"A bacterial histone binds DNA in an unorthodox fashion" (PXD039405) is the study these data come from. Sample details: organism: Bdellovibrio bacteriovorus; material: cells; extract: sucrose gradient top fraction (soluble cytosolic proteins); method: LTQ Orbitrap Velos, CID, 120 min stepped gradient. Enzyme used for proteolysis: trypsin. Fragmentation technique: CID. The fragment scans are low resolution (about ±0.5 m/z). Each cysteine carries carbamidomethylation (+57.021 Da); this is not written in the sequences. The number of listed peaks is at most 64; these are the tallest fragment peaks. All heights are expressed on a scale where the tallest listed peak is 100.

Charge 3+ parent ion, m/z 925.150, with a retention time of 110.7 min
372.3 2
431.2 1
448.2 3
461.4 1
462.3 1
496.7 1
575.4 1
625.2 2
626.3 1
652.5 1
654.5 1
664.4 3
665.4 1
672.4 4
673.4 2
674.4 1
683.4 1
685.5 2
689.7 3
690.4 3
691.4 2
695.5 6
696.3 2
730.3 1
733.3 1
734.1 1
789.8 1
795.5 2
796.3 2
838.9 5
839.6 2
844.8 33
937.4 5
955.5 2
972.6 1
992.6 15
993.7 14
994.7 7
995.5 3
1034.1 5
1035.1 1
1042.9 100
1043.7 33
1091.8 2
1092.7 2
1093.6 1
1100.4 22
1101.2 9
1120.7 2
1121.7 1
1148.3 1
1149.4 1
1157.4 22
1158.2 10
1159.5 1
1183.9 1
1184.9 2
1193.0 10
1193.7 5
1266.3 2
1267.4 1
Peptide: EIFANDPNAGTPAAAAAAKPPIPAAMAPK
Posterior probability: 90%
Runners-up: none found
Mods: none | Elemental formula: C124H197N33O37S | Monoisotopic mass: 2772.4269 Da | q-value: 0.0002 | Species: Bdellovibrio bacteriovorus
Annotated peaks: y9^2 at 448.2; y21^3 at 625.2; b6-H2O at 672.4; b6-H2O+i at 673.4; b6 at 690.4; b6+i at 691.4; y23^3 at 695.5; y26^3 at 795.5; y27^3 at 844.8; y21^2 at 937.4; y10 at 992.6; y23^2 at 1042.9; y24^2 at 1100.4; y25^2 at 1157.4; y26^2 at 1193.0